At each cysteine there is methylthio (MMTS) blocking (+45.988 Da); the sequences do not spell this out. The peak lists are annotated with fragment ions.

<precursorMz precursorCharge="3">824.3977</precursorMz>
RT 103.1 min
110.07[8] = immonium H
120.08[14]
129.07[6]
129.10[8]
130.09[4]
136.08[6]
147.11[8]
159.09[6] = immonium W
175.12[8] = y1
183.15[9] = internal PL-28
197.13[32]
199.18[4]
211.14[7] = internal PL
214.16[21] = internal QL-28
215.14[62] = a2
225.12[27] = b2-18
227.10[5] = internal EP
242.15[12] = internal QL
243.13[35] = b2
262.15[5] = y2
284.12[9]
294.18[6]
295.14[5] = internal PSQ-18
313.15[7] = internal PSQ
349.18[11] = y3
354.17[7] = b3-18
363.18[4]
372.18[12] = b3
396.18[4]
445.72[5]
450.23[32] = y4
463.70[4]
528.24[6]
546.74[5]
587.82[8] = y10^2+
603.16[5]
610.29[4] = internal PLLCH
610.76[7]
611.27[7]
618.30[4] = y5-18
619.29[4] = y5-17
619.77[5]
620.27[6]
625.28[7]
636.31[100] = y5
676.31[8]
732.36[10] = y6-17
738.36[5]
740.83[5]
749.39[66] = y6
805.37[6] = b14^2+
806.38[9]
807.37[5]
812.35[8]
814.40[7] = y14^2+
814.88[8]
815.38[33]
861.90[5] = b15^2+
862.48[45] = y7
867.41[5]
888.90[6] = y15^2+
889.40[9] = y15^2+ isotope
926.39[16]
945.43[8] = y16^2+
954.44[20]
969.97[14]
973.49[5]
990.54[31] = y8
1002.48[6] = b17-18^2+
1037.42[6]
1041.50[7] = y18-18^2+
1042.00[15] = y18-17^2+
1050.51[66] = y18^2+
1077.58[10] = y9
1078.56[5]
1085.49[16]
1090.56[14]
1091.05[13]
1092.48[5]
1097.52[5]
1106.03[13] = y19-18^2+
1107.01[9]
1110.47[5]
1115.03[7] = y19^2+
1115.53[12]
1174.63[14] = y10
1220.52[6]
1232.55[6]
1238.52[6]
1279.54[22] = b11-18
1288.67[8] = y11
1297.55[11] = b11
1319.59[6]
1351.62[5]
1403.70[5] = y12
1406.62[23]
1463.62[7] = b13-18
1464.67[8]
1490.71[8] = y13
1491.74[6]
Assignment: ELEPLLCHSDNPSQLIWTSSR
Estimated confidence: 0.99
Calculated monoisotopic mass: 2470.1621 Da | Error: +3.7 ppm | Share of listed intensity explained: 63% | Backbone bonds with an ion: 18 of 20

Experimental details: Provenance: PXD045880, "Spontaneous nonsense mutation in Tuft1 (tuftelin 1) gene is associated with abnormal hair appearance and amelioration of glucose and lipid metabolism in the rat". Organism(s): Rattus norvegicus. Sample conditions: strain: BXH6 recombinant inbred; material: liver; genotype: wild type. The proteins had been digested by trypsin. Peptides were fragmented with HCD and the spectra were recorded on Orbitrap Exploris 480.